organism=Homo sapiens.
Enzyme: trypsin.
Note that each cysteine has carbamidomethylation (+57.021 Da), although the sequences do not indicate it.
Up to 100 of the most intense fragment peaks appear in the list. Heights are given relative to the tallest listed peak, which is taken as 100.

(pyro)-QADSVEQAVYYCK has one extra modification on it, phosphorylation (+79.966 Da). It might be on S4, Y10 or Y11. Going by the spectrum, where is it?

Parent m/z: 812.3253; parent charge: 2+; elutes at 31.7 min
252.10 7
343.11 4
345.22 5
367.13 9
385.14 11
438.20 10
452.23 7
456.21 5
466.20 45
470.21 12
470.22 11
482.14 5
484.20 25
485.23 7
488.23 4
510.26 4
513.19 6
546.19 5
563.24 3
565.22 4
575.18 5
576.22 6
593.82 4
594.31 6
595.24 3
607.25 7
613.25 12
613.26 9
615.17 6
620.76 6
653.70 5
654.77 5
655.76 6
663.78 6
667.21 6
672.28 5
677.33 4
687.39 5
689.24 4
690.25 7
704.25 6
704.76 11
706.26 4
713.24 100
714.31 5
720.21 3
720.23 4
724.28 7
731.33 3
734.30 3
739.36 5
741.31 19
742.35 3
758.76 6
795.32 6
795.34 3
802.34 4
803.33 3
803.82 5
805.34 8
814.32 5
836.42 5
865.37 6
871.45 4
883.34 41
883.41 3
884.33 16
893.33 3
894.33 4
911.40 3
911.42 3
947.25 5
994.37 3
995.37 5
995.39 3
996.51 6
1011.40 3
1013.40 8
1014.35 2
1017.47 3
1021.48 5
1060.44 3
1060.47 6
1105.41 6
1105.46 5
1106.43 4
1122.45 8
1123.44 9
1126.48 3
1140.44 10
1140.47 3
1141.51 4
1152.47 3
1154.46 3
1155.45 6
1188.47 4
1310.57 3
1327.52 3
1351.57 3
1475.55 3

Fits Y10, not Y11: y3 at 470.21 and b10 at 1154.46. Compatible with b5 at 484.20, y4 at 713.24 and y6 at 883.34: Y10. Not compatible: S4. The site is Y10: (pyro)-QADSVEQAVY(ph)YCK.

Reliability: 0.95
Matched peaks: {"343.11": "VY(ph) internal", "367.13": "b4-H2O", "385.14": "b4", "466.20": "b5-H2O", "470.21": "y3", "484.20": "b5", "595.24": "b6-H2O", "613.25": "b6", "654.77": "y10-H2O++", "663.78": "y10++", "713.24": "y4", "724.28": "b7-NH3", "741.31": "b7", "795.32": "b8-NH3", "803.33": "prec-H2O++", "803.82": "prec-NH3++", "883.34": "y6", "883.41": "a9", "911.40": "b9", "994.37": "y7-NH3", "1011.40": "y7", "1122.45": "y8-H2O", "1123.44": "y8-NH3", "1140.44": "y8", "1154.46": "b10"}